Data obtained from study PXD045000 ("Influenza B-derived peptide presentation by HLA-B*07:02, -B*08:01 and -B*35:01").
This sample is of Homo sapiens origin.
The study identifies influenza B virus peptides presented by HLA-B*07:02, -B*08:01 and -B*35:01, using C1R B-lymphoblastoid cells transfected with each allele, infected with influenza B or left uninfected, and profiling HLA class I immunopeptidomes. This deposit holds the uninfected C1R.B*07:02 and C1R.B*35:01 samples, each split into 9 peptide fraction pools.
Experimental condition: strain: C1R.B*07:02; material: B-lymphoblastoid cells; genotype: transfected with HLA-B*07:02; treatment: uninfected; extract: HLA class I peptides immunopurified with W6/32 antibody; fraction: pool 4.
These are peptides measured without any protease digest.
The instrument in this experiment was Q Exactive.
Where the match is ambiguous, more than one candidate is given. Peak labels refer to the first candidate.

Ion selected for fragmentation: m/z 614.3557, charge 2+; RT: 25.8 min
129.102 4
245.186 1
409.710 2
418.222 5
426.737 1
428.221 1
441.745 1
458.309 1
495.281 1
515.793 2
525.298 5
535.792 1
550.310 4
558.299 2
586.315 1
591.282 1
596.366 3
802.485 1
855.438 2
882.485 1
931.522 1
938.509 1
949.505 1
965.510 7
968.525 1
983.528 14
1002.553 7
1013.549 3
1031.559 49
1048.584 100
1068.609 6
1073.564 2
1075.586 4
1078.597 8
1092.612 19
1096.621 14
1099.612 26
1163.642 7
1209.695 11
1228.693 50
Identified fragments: 245.19 y2, 441.75 b8++, 550.31 y10++, 802.49 y7, 882.49 b8, 931.52 y8, 965.51 b9-H2O, 983.53 b9, 1002.55 y9, 1078.60 b10-H2O, 1096.62 b10, 1099.61 y10
Proposed sequence: KPAERTQATLL
Posterior probability: 99%
Mods: none
Monoisotopic mass: 1226.6983 Da
Precursor error: -1.2 ppm
Explained intensity: 23%
Species: Homo sapiens
Measured neutral mass: 1226.697 Da
Order taken from the database: R5-A8